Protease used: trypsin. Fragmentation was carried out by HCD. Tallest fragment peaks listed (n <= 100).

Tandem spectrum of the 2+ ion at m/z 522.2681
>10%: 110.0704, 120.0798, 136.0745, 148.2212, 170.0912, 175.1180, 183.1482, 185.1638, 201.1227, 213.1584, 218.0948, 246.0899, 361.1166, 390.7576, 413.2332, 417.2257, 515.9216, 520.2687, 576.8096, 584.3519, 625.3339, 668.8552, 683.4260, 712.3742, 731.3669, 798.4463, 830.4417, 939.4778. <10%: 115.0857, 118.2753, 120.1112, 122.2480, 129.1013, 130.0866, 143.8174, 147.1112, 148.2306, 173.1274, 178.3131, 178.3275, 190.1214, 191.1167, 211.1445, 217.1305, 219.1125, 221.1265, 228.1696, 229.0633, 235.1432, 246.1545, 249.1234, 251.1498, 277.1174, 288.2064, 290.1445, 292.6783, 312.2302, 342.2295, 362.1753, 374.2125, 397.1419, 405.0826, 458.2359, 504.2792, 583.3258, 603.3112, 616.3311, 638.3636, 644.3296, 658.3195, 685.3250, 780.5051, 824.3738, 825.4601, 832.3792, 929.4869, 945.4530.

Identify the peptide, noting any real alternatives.
NMDVPNVVR (0.99)

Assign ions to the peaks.
ion	m/z
y1	175.1180
y5	584.3519
y5++	292.6783
y6	683.4260
y7	798.4463
y8	929.4869
b2	246.0899
b3	361.1166
b2-NH3	229.0633
a2	218.0948

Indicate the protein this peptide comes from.
Translation initiation factor 5A (Rt10032_c22g6560, A0A511KQB3, Rhodotorula toruloides), residues 59 to 67; the same sequence is also encoded elsewhere (other genes: 3).

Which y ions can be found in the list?
y1, y5, y6, y7 and y8.

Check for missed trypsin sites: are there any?
Missed cleavages: none.